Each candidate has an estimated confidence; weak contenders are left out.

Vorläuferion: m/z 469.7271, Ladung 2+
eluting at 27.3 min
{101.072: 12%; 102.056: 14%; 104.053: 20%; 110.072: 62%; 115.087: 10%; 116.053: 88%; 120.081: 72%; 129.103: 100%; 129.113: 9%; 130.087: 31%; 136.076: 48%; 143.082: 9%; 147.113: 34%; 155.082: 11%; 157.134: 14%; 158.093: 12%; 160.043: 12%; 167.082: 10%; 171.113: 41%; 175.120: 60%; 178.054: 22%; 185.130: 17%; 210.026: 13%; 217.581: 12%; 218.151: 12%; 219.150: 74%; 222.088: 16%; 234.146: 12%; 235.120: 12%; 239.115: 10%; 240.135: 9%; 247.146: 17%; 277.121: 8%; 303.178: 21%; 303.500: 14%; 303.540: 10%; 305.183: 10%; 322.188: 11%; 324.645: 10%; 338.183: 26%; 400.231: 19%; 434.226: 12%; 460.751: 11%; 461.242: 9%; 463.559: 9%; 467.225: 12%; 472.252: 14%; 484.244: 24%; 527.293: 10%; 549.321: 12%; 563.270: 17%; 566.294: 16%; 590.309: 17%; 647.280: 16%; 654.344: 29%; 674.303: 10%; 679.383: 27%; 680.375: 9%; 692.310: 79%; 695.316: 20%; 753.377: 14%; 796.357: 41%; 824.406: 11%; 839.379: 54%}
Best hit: VFEEESAK (high, 99%)
PTMs: none | Formula: C41H63N9O16 | Share of listed intensity explained: 36% | Bonds covered: 7 of 7 | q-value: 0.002 | Stretches of unproven order: none
Matched peaks:
102.056	Imm-E
120.081	Imm-F
129.103	y1-H2O
130.087	y1-NH3
147.113	y1
218.151	y2
219.150	a2
247.146	b2
305.183	y3
434.226	y4
563.270	y5
674.303	y6-H2O
692.310	y6
839.379	y7

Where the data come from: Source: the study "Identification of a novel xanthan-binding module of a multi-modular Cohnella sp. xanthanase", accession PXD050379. Derived from Cohnella sp. Conditions of this sample: strain: 56 VKM B-36720; genome: JAZDQE000000000; material: culture supernatant (secretome); extract: in-gel tryptic digest. Peptides were generated by digestion with trypsin. Mass spectrometer Q Exactive HF, fragmentation HCD.